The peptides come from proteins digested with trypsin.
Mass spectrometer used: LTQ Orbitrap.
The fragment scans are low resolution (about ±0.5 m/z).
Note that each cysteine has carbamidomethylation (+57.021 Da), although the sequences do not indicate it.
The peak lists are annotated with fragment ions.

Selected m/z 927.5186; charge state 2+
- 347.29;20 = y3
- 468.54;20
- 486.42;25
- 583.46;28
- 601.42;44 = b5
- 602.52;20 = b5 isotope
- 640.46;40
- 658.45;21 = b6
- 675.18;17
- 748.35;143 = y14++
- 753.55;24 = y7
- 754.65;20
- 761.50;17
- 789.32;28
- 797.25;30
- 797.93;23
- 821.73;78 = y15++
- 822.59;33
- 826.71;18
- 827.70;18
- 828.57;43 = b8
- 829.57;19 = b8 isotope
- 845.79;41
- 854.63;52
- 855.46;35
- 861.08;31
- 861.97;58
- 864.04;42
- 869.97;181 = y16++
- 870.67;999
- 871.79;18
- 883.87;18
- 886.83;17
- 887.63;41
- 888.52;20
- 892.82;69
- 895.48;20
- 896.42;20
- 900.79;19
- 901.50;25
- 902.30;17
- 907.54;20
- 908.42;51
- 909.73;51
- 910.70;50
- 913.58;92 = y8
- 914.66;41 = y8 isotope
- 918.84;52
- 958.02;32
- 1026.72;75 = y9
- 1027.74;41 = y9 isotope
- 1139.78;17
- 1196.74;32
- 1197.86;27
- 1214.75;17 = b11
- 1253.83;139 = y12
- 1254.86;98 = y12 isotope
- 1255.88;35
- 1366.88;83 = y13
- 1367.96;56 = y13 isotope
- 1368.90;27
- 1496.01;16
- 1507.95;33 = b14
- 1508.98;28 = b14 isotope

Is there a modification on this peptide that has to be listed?
No, none to report.

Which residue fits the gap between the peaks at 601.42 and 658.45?
That is a gap of 57.03, so it matches glycine (G) (residue mass 57.02).

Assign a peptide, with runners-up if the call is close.
DPFKLGGLICLGHVSLK
Assignment confidence: 0.99

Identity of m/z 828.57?
You are looking at b8 at m/z 828.57, which corresponds to the first 8 residues (DPFKLGGL), charge 1+.

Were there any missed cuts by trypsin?
1, on the C-terminal side of K4.